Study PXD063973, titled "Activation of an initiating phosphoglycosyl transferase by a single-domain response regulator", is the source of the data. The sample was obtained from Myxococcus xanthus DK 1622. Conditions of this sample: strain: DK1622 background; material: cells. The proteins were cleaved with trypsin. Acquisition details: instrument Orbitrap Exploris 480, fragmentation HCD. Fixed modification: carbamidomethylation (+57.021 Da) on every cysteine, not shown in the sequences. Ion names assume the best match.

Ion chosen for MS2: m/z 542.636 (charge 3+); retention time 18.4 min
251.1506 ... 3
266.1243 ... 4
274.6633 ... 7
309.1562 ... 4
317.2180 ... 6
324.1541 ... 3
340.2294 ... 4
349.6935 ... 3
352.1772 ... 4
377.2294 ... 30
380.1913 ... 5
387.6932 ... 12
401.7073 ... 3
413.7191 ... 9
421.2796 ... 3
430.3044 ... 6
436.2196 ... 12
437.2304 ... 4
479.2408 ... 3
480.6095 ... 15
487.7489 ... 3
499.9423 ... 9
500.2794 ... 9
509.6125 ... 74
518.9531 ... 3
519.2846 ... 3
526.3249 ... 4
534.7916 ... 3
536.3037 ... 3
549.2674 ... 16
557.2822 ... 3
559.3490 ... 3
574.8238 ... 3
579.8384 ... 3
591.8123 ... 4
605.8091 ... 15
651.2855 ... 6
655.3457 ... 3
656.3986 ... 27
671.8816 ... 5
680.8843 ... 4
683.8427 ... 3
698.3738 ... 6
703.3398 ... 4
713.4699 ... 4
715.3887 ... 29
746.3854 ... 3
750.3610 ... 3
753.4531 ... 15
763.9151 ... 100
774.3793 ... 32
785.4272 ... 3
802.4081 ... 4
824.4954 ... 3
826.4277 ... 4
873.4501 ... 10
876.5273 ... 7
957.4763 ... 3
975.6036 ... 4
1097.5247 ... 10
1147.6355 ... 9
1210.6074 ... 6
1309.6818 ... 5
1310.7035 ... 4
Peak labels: 713.47 [y6+]; 876.53 [y7+]; 975.60 [y8+]; 680.88 [y12++]; 499.94 [y13+++]; 518.95 [y14+++]; 266.12 [b3+]; 651.29 [b7+]; 750.36 [b8+]; 591.81 [b11++]; 683.84 [b13++]; 671.88 [y12-H2O++]; 500.28 [y13+++ isotope]; 519.28 [y14+++ isotope]
First choice: AGHNDGVVYIRPSIK
Reliability: low, 55%
Close rivals: none
Neutral mass: 1624.886 Da